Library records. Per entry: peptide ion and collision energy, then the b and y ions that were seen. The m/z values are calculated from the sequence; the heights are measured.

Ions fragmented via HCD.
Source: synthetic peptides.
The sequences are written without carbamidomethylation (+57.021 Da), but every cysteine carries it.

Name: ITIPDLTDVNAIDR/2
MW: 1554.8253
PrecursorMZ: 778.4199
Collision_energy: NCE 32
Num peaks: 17
175.119 14 y1
215.139 32 b2
290.146 4 y2
403.230 3 y3
474.267 5 y4
540.303 1 b5
588.310 16 y5
614.812 57 y11++
671.354 10 y12++
687.378 26 y6
802.405 24 y7
903.453 39 y8
1016.537 28 y9
1131.564 20 y10
1228.617 100 y11
1341.701 4 y12
1442.749 1 y13

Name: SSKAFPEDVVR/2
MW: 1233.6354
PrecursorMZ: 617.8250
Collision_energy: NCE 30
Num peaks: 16
175.071 1 b2
175.119 8 y1
303.166 10 b3
357.693 2 y6++
373.256 10 y3
374.203 34 b4
488.283 5 y4
521.272 22 b5
530.793 25 y9++
574.309 4 y10++
617.325 64 y5
618.325 49 b6
714.378 100 y6
861.446 64 y7
932.484 65 y8
1060.579 4 y9

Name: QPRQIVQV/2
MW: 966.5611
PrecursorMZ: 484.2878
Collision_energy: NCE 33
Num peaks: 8
118.086 45 y1
246.145 27 y2
312.185 12 b5++
425.748 28 b7++
510.278 20 b4
623.362 64 b5
722.431 100 b6
850.489 25 b7

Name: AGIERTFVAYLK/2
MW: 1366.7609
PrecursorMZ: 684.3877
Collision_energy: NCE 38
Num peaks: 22
129.066 1 b2
147.113 88 y1
242.150 3 b3
260.197 54 y2
371.193 2 b4
388.208 8 b7++
423.260 13 y3
437.743 8 b8++
473.261 2 b9++
494.297 8 y4
499.295 3 y8++
527.294 9 b5
593.366 2 y5
628.341 6 b6
775.410 26 b7
841.482 2 y7
874.478 35 b8
945.515 100 b9
997.583 1 y8
1108.579 60 b10
1126.625 2 y9
1221.663 9 b11